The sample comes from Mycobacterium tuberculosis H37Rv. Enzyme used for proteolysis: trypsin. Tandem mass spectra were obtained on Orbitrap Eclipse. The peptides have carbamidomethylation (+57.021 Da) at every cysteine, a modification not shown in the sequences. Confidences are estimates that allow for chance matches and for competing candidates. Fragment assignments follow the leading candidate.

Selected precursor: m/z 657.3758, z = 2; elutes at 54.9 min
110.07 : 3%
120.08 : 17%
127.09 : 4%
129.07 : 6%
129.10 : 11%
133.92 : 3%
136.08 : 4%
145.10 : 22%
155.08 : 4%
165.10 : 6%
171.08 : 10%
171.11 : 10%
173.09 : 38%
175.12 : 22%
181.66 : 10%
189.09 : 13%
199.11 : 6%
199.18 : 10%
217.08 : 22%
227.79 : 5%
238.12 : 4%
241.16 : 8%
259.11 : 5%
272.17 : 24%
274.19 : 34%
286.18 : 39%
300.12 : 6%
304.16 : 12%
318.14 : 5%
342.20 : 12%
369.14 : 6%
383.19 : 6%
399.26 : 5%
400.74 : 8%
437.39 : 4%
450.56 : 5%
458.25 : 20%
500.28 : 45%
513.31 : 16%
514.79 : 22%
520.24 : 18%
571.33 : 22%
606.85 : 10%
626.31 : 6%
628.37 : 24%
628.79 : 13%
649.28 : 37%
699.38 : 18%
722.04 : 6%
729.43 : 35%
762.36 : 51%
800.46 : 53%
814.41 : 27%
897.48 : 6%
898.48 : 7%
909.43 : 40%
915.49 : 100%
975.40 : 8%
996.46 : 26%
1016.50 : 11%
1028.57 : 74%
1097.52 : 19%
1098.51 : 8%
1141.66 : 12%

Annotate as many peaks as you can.
915.49	y8
1028.57	y9
800.46	y7
500.28	y4
286.18	b3
173.09	b2
729.43	y6
274.19	y2
175.12	y1
571.33	y10^2
514.79	y9^2
145.10	a2
458.25	y8^2
1141.66	y10
342.20	internal ILD
606.85	y11^2
400.74	y7^2
898.48	y8-18 13C
897.48	y8-18
399.26	b4
155.08	b2-18

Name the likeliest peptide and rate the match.
TAILDATKPEVR (very high, 99%)
Probably co-isolated: TDTSFIESEER/2 at m/z 657.30, with b2 217.08, y2 304.16, y4 520.24, y5 649.28, y6 762.36, y7 909.43, y8 996.46, y9 1097.52